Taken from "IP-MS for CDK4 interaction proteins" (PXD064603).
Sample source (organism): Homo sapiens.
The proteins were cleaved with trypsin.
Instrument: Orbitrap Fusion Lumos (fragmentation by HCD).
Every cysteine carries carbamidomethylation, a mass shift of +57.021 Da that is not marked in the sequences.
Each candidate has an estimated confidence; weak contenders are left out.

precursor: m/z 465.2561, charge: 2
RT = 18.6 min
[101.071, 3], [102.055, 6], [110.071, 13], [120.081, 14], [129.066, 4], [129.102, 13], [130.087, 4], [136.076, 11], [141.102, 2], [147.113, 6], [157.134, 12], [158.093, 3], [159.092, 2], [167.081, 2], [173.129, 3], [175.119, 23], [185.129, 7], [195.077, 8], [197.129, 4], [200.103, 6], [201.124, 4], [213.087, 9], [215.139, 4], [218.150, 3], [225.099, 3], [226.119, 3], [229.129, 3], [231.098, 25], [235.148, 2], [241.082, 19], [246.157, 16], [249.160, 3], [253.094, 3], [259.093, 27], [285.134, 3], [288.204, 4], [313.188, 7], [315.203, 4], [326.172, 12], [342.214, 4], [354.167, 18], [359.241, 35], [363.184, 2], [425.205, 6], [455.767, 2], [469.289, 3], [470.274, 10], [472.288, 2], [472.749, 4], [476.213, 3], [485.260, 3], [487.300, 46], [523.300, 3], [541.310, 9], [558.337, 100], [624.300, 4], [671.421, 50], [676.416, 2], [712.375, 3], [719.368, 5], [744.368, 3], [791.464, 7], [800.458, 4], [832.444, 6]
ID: EEIAQLAR (firm)
Error: -0.2 ppm
Matched intensity: 70%
Cleavages seen: 7 of 7
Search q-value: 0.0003
Protein match: Sigma non-opioid intracellular receptor 1 (SIGMAR1, Q99720)
Position in protein: 40-47
Protein's organism: Homo sapiens
Precursor neutral mass: 928.498 Da
Order not shown by the fragments: none
Peaks accounted for: [(558.337, "y5"), (671.421, "y6"), (487.300, "y4"), (359.241, "y3"), (259.093, "b2"), (231.098, "a2"), (175.119, "y1"), (241.082, "b2-H2O"), (354.167, "b3-H2O"), (246.157, "y2"), (157.134, "internal IA-CO"), (470.274, "y4-NH3"), (541.310, "y5-NH3"), (313.188, "internal IAQ"), (185.129, "internal IA"), (200.103, "internal AQ"), (102.055, "a1"), (425.205, "b4-H2O"), (800.458, "y7"), (342.214, "y3-NH3"), (101.071, "imm(Q)"), (469.289, "y4-H2O"), (229.129, "y2-NH3"), (158.093, "y1-NH3")]